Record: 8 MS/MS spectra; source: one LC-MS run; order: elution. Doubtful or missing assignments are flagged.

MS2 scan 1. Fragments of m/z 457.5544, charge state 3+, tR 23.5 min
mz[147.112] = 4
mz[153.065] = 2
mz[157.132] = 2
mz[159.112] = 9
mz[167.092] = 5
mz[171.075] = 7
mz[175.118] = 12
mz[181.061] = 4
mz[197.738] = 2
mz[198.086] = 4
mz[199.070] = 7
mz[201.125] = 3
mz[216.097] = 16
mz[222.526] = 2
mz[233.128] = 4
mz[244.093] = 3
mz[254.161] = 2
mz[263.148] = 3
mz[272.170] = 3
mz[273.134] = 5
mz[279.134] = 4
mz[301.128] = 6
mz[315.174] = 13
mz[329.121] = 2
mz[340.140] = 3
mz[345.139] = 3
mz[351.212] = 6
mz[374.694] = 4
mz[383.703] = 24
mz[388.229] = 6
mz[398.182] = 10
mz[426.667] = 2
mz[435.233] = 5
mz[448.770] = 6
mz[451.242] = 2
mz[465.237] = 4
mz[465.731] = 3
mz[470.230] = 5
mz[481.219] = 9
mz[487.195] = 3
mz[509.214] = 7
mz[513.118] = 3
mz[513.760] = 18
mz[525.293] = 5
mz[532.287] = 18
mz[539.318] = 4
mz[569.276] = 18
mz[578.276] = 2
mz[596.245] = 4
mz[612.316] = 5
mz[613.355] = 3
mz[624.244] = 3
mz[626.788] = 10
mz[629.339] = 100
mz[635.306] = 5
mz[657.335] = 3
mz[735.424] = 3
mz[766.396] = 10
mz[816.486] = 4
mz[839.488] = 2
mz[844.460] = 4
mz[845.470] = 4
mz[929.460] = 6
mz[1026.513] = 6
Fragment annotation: 629.339 -> y5 | 383.703 -> y6 2+ | 569.276 -> y9-H2O 2+ | 513.760 -> y8 2+ | 532.287 -> y4 | 216.097 -> b2 | 315.174 -> y5 2+ | 398.182 -> int(PYH) | 766.396 -> y6 | 626.788 -> y10-NH3 2+ | 199.070 -> b2-NH3 | 351.212 -> int(PPR) | 301.128 -> int(YH) | 1026.513 -> y8 | 929.460 -> y7 | 635.306 -> y10 2+ | 435.233 -> y3 | 612.316 -> y5-NH3 | 273.134 -> int(YH-CO) | 465.237 -> y7 2+ | 279.134 -> y2 | 198.086 -> b2-H2O | 345.139 -> b3 | 244.093 -> int(NE) | 578.276 -> y9 2+ | 254.161 -> int(PR)
First choice: TNEPYHPPRPY
Estimated probability: 99%
Monoisotopic mass: 1369.6415 Da
Precursor error: -0.1 ppm
Backbone bonds with an ion: 9 of 10
Order not fixed by the main ion series: P10-Y11

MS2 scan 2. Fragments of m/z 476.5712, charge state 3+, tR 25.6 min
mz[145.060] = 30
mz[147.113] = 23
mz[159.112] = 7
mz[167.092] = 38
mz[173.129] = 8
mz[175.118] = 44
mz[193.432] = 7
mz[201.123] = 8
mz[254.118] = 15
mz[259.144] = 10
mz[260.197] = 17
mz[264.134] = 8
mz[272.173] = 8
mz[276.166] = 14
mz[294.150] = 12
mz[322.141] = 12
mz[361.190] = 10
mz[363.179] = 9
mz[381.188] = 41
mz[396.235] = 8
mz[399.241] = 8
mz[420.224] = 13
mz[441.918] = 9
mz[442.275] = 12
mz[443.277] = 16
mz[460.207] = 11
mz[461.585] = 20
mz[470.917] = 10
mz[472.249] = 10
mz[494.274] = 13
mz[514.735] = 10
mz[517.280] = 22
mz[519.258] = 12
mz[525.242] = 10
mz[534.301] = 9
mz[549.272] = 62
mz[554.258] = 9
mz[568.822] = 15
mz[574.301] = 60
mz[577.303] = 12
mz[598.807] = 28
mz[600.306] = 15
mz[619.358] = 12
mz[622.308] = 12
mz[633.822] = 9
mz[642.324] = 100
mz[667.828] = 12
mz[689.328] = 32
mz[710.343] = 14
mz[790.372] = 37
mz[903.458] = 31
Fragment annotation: 642.324 -> y11 2+ | 549.272 -> y9 2+ | 574.301 -> y5 | 381.188 -> int(SVH[+57.0215]) | 790.372 -> y7 | 689.328 -> y6 | 903.458 -> y8 | 145.060 -> b2 | 598.807 -> y10 2+ | 147.113 -> y1 | 517.280 -> y4 | 260.197 -> y2 | 254.118 -> b5-H2O 2+ | 494.274 -> int(SVH[+57.0215]I) | 420.224 -> y3 | 259.144 -> y4 2+ | 525.242 -> b5 | 363.179 -> int(SVH[+57.0215]-H2O)
First choice: GSSVH[+57.0215]ITDGPC[+57.0215]LK
Estimated probability: 90%
Monoisotopic mass: 1426.6875 Da
Precursor error: +3.0 ppm
Backbone bonds with an ion: 11 of 12
Order not fixed by the main ion series: G1-S2

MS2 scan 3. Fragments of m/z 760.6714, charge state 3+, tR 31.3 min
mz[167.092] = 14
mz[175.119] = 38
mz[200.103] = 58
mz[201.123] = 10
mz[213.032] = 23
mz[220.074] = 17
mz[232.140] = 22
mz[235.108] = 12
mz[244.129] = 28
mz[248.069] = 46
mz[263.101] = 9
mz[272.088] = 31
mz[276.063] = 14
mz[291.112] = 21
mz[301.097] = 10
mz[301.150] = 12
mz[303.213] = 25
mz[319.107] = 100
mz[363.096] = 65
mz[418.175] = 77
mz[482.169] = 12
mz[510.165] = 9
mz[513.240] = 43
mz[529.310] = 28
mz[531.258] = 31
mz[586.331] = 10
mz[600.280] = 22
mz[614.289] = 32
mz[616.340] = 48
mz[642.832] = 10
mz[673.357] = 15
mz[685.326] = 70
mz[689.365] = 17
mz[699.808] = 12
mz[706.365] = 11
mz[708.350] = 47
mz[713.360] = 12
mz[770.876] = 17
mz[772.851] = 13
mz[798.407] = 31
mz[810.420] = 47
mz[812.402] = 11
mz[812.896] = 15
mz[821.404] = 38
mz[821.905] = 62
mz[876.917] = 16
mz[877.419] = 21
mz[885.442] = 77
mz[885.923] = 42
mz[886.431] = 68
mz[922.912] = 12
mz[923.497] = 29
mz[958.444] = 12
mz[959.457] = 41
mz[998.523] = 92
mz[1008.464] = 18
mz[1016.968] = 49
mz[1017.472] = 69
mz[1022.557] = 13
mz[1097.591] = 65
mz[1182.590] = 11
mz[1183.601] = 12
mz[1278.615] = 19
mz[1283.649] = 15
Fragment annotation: 1017.472 -> y16 2+ isotope | 886.431 -> y14 2+ isotope | 363.096 -> b3 | 821.905 -> y13 2+ isotope | 1016.968 -> y16 2+ | 616.340 -> y5 | 810.420 -> y6 | 248.069 -> b2 | 885.923 -> y14 2+ | 959.457 -> y15 2+ | 175.119 -> y1 | 821.404 -> y13 2+ | 923.497 -> y7 | 529.310 -> y4 | 303.213 -> y2 | 877.419 -> y14-H2O 2+ isotope | 1008.464 -> y16-NH3 2+ | 770.876 -> y12 2+ | 220.074 -> a2 | 876.917 -> y14-H2O 2+ | 812.896 -> y13-NH3 2+ | 1283.649 -> y10 | 482.169 -> a4 | 812.402 -> y13-H2O 2+ | 706.365 -> y11 2+ | 510.165 -> b4
First choice: SC[+57.0215]DFETEQTC[+57.0215]VLH[+57.0215]SPEKR
Estimated probability: 70%

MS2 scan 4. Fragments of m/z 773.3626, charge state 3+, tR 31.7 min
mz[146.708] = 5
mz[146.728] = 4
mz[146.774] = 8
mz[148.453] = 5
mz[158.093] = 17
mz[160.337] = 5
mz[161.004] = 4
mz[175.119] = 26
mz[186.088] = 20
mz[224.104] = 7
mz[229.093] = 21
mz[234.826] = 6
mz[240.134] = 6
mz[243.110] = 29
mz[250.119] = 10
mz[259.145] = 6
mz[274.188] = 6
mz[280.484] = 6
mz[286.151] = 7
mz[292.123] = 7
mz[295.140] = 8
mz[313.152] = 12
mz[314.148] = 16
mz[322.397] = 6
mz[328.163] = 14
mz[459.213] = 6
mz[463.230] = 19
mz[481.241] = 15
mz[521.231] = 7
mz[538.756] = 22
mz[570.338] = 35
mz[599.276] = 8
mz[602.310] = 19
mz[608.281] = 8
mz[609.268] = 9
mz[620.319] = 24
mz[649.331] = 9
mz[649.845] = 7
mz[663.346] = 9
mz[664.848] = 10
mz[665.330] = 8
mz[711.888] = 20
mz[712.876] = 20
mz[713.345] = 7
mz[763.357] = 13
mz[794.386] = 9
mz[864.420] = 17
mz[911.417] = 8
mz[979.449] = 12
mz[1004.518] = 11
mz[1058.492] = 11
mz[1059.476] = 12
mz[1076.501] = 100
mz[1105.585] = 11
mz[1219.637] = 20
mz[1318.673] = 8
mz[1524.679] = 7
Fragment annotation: 1076.501 -> y10 | 243.110 -> b3 | 175.119 -> y1 | 538.756 -> y10 2+ | 186.088 -> b2 | 463.230 -> y4 | 864.420 -> y8 | 158.093 -> a2 | 314.148 -> b4 | 481.241 -> int(PGSAPA) | 1059.476 -> y10-NH3 | 313.152 -> int(APGS) | 979.449 -> y9 | 1058.492 -> y10-H2O | 663.346 -> y6 | 794.386 -> b10 | 608.281 -> b8-H2O | 286.151 -> a4 | 240.134 -> int(APA)
First choice: [+57.0215]-GAGAPGSAPAPSTYPDNSSLSSNR
Estimated probability: 40%

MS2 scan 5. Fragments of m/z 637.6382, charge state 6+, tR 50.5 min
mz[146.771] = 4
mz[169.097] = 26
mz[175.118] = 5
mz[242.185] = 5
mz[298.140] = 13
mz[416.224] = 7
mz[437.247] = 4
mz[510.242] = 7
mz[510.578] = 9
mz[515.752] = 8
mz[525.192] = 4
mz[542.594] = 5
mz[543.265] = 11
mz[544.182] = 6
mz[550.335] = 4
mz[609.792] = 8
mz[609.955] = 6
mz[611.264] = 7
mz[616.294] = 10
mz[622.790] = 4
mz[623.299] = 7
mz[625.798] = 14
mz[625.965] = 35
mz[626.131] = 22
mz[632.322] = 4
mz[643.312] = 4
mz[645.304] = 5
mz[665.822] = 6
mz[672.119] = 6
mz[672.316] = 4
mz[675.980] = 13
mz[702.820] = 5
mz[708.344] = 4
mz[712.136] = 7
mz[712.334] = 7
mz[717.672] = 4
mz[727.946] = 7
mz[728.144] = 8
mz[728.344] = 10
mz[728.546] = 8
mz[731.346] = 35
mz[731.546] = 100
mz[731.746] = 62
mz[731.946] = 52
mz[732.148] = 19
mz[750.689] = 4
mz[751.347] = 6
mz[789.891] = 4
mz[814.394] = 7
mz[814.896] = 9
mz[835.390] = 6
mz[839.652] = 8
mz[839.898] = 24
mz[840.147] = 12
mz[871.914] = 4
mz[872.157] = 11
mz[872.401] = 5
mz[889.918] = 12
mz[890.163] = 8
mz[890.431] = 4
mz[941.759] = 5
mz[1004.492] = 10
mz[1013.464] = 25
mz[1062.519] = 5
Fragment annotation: 625.965 -> y35 6+ isotope | 169.097 -> b2 | 1013.464 -> y18 2+ | 839.898 -> b17-H2O 2+ | 626.131 -> y35 6+ 2nd isotope | 625.798 -> y35 6+ | 675.980 -> y18 3+ | 889.918 -> b18-NH3 2+ | 416.224 -> y7 2+ | 702.820 -> y12 2+ | 645.304 -> y11 2+ | 175.118 -> y1 | 550.335 -> y4 | 437.247 -> y3
First choice: APPAEPAARPEASAHENVPNSSHVDVEDDGHSIYVR
Estimated probability: 60%

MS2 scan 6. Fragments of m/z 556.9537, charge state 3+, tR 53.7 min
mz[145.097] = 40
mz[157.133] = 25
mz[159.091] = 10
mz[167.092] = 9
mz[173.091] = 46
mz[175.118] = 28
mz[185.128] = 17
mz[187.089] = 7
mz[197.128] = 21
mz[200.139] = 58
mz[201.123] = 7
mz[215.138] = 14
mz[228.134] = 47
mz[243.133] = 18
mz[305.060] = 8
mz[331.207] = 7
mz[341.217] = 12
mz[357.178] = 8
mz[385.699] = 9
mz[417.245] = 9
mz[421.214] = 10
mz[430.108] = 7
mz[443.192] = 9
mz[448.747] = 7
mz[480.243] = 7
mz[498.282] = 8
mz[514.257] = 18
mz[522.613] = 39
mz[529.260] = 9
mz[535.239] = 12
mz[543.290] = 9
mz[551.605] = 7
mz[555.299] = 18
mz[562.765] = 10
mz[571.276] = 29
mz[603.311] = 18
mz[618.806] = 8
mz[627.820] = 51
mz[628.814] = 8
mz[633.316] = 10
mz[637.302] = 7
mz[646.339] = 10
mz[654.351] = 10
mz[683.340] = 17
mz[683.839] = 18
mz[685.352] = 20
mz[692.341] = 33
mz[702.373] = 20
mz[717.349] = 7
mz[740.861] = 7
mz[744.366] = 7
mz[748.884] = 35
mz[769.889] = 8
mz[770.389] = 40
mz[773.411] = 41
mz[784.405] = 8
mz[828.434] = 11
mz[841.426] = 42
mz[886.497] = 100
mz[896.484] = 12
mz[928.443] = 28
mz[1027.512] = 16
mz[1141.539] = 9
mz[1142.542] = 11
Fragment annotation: 200.139 -> int(LN-CO) | 627.820 -> y11 2+ | 228.134 -> int(LN) | 173.091 -> b2 | 841.426 -> y8 | 145.097 -> a2 | 770.389 -> y7 | 748.884 -> y13 2+ | 692.341 -> y12 2+ | 571.276 -> y10 2+ | 175.118 -> y1 | 157.133 -> int(AL-CO) | 243.133 -> int(LE) | 514.257 -> y9 2+ | 683.839 -> y12-H2O 2+ isotope | 555.299 -> y5 | 683.340 -> y12-H2O 2+ | 185.128 -> int(AL) | 1027.512 -> y9 | 215.138 -> int(LE-CO) | 828.434 -> b7 | 1142.542 -> y10 isotope | 159.091 -> immonium W | 421.214 -> y8 2+ | 562.765 -> y10-NH3 2+ | 385.699 -> y7 2+ | 1141.539 -> y10 | 784.405 -> y14 2+ | 357.178 -> int(ELN) | 618.806 -> y11-H2O 2+ | 331.207 -> y3
First choice: TALELNWASQHSGVR
Estimated probability: 99%
Monoisotopic mass: 1667.8380 Da
Precursor error: +0.8 ppm
Backbone bonds with an ion: 11 of 14
Order not fixed by the main ion series: S9-Q10, H11-S12, G13-V14

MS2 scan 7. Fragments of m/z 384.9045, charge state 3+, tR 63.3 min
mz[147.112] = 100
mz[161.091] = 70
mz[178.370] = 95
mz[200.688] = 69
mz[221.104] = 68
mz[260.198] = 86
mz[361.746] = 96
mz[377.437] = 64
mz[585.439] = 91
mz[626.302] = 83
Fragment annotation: 147.112 -> y1 | 361.746 -> y6 2+ | 585.439 -> y5 | 260.198 -> y2 | 161.091 -> a2
First choice: STELHLLVLK
Estimated probability: 85%
Monoisotopic mass: 1151.6914 Da
Precursor error: +0.2 ppm
Backbone bonds with an ion: 4 of 9
Order not fixed by the main ion series: S1-L4, L6-V8

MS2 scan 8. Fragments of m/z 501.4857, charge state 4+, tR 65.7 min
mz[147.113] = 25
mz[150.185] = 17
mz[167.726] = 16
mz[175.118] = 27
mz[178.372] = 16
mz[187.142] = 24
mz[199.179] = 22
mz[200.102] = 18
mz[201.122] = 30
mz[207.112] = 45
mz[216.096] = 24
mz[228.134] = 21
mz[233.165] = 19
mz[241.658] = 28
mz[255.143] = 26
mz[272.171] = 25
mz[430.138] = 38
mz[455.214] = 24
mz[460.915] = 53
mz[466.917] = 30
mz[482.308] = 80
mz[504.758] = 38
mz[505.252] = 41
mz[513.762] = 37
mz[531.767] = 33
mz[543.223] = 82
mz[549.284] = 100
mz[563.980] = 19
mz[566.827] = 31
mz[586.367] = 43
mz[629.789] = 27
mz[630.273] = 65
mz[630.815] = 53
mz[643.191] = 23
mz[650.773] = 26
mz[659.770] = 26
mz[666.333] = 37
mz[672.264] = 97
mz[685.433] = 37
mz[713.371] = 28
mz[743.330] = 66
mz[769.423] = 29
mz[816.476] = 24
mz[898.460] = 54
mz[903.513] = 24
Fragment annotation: 549.284 -> y9 2+ | 672.264 -> b5 | 543.223 -> b4 | 898.460 -> y7 | 630.815 -> y10 2+ | 505.252 -> y8-NH3 2+ | 504.758 -> y8-H2O 2+ | 430.138 -> b3 | 513.762 -> y8 2+ | 666.333 -> y11 2+ | 769.423 -> y6 | 147.113 -> y1 | 455.214 -> int(PDLE)
First choice: [+57.0215]-C[+57.0215]PDLEAYAQEIDEHKK
Estimated probability: 65%
Not ruled out: C[+57.0215]PD[+57.0215]LEAYAQEIDEHKK (5%)
Positional isomers that this scan does not fully resolve.

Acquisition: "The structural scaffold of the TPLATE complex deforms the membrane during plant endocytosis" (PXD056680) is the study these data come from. Taxon: Arabidopsis thaliana. The protease used was trypsin.